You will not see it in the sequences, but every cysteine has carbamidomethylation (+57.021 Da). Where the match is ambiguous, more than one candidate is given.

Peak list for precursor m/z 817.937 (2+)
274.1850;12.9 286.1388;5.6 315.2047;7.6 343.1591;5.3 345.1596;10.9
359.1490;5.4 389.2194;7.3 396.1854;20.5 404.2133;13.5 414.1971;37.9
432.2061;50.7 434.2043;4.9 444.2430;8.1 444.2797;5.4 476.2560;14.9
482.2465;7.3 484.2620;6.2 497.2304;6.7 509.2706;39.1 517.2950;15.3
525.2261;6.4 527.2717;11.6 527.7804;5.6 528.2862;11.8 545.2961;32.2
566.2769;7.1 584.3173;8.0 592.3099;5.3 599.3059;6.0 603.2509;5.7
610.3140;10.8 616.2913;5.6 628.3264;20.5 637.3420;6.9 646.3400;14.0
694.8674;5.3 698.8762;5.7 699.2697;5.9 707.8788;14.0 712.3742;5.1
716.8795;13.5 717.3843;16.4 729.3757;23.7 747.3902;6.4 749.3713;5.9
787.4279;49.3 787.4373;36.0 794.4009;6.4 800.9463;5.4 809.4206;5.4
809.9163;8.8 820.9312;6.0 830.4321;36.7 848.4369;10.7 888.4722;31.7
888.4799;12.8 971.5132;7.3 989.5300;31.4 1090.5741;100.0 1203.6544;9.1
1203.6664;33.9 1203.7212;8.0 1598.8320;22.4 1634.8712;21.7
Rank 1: TTTGAITTTPTISDVR
Posterior probability: 0.99
Mods: none | Formula: C68H119N19O27 | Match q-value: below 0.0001 | Protein match: TonB-dependent outer membrane receptor ChvT (chvT, A0A0H3CCA6) | Measured neutral mass: 1633.859 Da | Peptide ends: one end was not made by the enzyme | Order taken from the database: T3-A5, P10-S13, V15-R16
Ions assigned: {"274.1850": "y2", "286.1388": "b3-H2O", "343.1591": "b4-H2O", "389.2194": "y3", "404.2133": "a5", "414.1971": "b5-H2O", "432.2061": "b5", "517.2950": "a6", "545.2961": "b6", "628.3264": "b7-H2O", "646.3400": "b7", "707.8788": "y14-H2O^2", "716.8795": "y14^2", "717.3843": "y14^2 isotope", "729.3757": "b8-H2O", "747.3902": "b8", "787.4279": "y7", "809.4206": "precursor-NH3^2", "809.9163": "precursor-NH3^2 isotope", "830.4321": "b9-H2O", "848.4369": "b9", "888.4799": "y8", "971.5132": "y9-H2O", "989.5300": "y9", "1090.5741": "y10", "1203.6544": "y11"}

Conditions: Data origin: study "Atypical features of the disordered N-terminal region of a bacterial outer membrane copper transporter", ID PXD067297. The biological source of the sample is Caulobacter vibrioides NA1000. Recorded for this sample: strain: NA1000; medium: PYE. Digestion enzyme: trypsin. Spectrometer: timsTOF Pro.